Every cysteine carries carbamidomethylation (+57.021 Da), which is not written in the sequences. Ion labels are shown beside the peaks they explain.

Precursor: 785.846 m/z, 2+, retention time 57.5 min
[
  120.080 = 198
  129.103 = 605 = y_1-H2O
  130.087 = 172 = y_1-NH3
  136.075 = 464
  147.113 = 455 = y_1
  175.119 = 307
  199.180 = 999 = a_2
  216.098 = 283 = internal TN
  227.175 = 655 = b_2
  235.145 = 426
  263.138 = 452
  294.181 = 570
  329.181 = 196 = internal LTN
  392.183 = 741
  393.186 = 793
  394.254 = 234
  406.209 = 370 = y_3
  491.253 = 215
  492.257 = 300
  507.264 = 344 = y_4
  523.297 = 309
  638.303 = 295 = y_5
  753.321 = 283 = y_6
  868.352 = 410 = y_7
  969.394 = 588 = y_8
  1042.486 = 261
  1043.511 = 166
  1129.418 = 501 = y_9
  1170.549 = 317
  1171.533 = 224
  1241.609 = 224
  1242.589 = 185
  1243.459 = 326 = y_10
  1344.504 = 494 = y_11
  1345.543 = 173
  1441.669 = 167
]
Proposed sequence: ILTNCTDDMTCVK [0.99]
Molecular formula: C62H107N17O24S3 | Protein: 4-trimethylaminobutyraldehyde dehydrogenase (Aldh9a1, Q9JLJ3) | Precursor neutral mass: 1569.677 Da | Peptide ends: one end was not made by the enzyme | Residues the ladder does not order: C11-V12

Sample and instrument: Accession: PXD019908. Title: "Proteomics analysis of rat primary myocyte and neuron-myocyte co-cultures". Derived from Rattus norvegicus. Proteins were proteolysed with trypsin. Run on Q Exactive.